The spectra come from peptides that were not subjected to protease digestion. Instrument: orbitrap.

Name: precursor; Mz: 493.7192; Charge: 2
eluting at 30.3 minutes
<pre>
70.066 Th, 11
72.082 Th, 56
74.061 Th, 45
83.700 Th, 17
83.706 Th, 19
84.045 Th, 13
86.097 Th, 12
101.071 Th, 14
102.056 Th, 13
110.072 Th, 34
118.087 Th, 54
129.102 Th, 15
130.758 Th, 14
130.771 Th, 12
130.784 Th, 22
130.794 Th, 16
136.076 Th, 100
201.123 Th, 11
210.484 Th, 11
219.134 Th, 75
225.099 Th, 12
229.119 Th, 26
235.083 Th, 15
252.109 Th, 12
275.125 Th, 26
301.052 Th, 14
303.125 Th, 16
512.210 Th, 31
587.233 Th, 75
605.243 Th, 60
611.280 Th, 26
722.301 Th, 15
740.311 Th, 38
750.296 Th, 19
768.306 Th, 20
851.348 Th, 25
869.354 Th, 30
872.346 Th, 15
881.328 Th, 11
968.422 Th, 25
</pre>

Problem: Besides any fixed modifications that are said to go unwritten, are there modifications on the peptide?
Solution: No, none to report.

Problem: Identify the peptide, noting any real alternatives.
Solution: HHDNTYTV (confidence 0.99)

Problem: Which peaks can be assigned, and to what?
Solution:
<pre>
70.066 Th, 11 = ?
72.082 Th, 56 = Imm-V
74.061 Th, 45 = Imm-T
83.700 Th, 17 = ?
83.706 Th, 19 = ?
84.045 Th, 13 = ?
86.097 Th, 12 = ?
101.071 Th, 14 = ?
102.056 Th, 13 = ?
110.072 Th, 34 = Imm-H
118.087 Th, 54 = y1
129.102 Th, 15 = ?
130.758 Th, 14 = ?
130.771 Th, 12 = ?
130.784 Th, 22 = ?
130.794 Th, 16 = ?
136.076 Th, 100 = Imm-Y
201.123 Th, 11 = y2-18
210.484 Th, 11 = ?
219.134 Th, 75 = y2
225.099 Th, 12 = ?
229.119 Th, 26 = ?
235.083 Th, 15 = ?
252.109 Th, 12 = ?
275.125 Th, 26 = b2
301.052 Th, 14 = ?
303.125 Th, 16 = b5(2+)
512.210 Th, 31 = ?
587.233 Th, 75 = b5-18
605.243 Th, 60 = b5
611.280 Th, 26 = ?
722.301 Th, 15 = ?
740.311 Th, 38 = a6
750.296 Th, 19 = b6-18
768.306 Th, 20 = b6
851.348 Th, 25 = b7-18
869.354 Th, 30 = b7
872.346 Th, 15 = ?
881.328 Th, 11 = ?
968.422 Th, 25 = ?
</pre>

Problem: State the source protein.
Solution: Filamin-A (FLNA, P21333), residues 928 to 935.